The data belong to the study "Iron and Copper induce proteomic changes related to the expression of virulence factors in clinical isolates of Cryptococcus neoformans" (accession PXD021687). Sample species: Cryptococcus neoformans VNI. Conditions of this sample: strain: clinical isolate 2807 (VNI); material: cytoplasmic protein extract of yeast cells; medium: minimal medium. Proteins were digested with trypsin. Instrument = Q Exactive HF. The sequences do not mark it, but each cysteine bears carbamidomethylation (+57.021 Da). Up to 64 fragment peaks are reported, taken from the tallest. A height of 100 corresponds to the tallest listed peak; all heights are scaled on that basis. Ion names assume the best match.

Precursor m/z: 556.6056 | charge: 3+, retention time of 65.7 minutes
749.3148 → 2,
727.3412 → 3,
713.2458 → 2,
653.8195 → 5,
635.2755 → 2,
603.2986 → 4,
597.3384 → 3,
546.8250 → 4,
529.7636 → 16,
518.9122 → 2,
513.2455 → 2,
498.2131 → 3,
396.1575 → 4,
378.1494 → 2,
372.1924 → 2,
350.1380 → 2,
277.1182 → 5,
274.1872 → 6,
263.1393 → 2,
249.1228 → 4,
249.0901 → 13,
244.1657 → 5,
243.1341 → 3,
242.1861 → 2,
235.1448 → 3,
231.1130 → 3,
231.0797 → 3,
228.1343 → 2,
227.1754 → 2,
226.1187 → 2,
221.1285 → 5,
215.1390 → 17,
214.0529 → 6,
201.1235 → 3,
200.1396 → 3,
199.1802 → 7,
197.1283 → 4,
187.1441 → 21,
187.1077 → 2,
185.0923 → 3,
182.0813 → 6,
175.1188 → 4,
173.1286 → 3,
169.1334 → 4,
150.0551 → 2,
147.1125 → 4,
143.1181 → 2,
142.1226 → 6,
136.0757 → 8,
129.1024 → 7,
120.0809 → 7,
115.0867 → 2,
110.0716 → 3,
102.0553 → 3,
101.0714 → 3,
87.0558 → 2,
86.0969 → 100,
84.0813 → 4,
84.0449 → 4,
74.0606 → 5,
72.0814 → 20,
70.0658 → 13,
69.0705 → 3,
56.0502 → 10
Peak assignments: {"imm L/I": 86.0969, "a2": 187.1441, "imm V": 72.0814, "b2": 215.1390, "y8(2+)": 529.7636, "internal-TM(+15.99)": 249.0901, "imm P": 70.0658, "imm Y": 136.0757, "imm F": 120.0809, "internal-TF-CO": 221.1285, "y10(2+)": 653.8195, "imm T": 74.0606, "y9(2+)": 603.2986, "b2-H2O": 197.1283, "internal-M(+15.99)TF": 396.1575, "internal-TF": 249.1228, "y1": 175.1188, "imm H": 110.0716, "y11(2+)": 727.3412, "internal-TM(+15.99)-H2O": 231.0797, "y3": 498.2131, "internal-TF-H2O": 231.1130, "internal-LN-CO": 200.1396, "y5": 749.3148, "internal-TM(+15.99)T": 350.1380, "internal-M(+15.99)TF-H2O": 378.1494, "y12(3+)": 518.9122, "y4": 635.2755, "imm N": 87.0558, "internal-LN": 228.1343}
Best match: ITM(+15.99)TFPVLNHCYR, probability 0.99
PTMs: oxidation on M3; Chemical formula: C74H114N20O20S2; Intensity explained: 69%; Source protein: 6-phosphogluconolactonase (CNAG_01216, J9VKE5); Residues: 187-199; Taxon: Cryptococcus neoformans; Measured neutral mass: 1666.795 Da; Residues whose order the peaks leave open: P6-L8, C11-Y12